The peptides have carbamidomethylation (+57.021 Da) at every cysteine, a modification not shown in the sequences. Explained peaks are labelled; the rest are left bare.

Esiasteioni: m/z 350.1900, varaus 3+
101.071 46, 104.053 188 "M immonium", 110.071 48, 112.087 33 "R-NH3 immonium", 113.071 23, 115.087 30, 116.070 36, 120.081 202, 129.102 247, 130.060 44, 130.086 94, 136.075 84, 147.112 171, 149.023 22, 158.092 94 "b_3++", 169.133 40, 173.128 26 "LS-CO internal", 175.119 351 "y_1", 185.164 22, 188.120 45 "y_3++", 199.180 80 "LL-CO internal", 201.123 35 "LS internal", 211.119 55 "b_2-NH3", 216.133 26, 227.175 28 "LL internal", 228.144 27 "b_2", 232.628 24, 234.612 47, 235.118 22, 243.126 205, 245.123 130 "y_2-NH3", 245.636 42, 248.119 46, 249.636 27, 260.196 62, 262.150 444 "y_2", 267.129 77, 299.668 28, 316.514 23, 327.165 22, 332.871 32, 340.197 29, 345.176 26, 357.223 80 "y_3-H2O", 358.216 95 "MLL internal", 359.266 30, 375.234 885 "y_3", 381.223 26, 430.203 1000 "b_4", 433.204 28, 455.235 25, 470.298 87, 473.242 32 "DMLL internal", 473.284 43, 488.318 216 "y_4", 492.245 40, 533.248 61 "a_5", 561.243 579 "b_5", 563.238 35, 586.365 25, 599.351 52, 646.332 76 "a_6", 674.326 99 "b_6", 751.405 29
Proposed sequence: ARSDMLLSR - near certain
Modified residues: none | Calculated monoisotopic mass: 1047.5495 Da | Matched intensity: 67% | Cleavages seen: 7 of 8 | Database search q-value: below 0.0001

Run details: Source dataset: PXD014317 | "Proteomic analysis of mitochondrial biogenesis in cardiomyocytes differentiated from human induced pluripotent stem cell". Organisms in this study: Homo sapiens and Mus musculus. Sample details: material: heart; time: adult (90 days); extract: mitochondria-enriched protein extract. Digested with trypsin. What were the spectra measured on? Q Exactive.